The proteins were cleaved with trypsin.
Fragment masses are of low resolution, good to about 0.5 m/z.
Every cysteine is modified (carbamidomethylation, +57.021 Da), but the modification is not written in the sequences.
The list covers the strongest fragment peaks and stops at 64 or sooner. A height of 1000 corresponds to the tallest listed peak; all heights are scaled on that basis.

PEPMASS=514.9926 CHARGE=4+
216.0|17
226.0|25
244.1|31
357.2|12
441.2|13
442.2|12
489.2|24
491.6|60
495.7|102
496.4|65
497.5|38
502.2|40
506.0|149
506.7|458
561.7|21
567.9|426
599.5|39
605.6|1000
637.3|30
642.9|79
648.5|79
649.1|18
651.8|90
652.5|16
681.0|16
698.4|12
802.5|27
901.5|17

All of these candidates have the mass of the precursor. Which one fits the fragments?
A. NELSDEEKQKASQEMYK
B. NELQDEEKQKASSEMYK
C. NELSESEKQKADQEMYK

The peptide is NELSESEKQKADQEMYK (C). Match counts for b and y ions: 9 for A, 8 for B and 11 for C.

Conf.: near certain
Peaks accounted for:
  506.7 y8^2
  495.7 y12^3
  567.9 y14^3
  605.6 y15^3
  648.5 y16^3
  244.1 b2
  357.2 b3
  226.0 b2-H2O